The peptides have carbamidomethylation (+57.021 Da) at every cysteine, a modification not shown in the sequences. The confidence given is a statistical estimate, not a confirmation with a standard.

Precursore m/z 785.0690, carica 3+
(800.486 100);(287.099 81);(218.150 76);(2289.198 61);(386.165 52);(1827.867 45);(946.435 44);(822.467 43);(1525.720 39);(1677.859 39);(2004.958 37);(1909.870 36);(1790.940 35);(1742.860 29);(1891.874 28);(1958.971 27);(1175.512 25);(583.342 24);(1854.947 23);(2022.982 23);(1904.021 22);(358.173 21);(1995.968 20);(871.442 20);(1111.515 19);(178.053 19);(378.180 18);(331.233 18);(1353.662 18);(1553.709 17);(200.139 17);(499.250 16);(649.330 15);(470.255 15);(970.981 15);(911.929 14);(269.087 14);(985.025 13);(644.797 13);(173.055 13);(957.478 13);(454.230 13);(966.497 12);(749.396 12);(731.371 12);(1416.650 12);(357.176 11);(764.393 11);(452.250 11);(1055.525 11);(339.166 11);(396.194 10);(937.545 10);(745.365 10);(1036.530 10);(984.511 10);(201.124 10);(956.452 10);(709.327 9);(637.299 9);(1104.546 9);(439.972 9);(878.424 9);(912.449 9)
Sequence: DGNVLLHEM(ox)QIQHPTASLIAK with a sodium ion in place of a proton (+21.982 Da); the site is not settled
Match confidence: weak, 45%
Competing matches: DGNVLLHEM(ox)QIQHPTASIIAK with a sodium ion in place of a proton (+21.982 Da) (unlocalised), weak, 45%
Neutral mass: 2352.185 Da
Assigned peaks under the best match:
b2 173.055
y2-H2O 200.139
y2-NH3 201.124
y2 218.150
b3-H2O 269.087
b3 287.099
y3 331.233
int(PTAS) 357.176
a4 358.173
b4 386.165
b5 499.250
int(PTASLI) 583.342
b11^2+ 644.797
b7 749.396
y8 800.486
y15^2+ 871.442
b16^2+ 911.929
y9 937.545
b17-H2O^2+ 946.435
y17^2+ 984.511
b10-CH4SO 1111.515
b10 1175.512
b12 1416.650
a13 1525.720
b13 1553.709
y15-CH4SO 1677.859
y16-CH4SO 1790.940
y16 1854.947
b17-H2O 1891.874
y17-CH4SO 1904.021
b17 1909.870
b18-CH4SO 1958.971
b18-H2O 2004.958
b18 2022.982

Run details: Taxonomy: Mus musculus. Conditions of this sample: material: testis; genotype: wild type; extract: PDCD5 immunoprecipitate. Enzyme: trypsin. The instrument in this experiment was Q Exactive Plus. Fragment peaks have been charge-reduced to 1+ wherever their charge could be determined.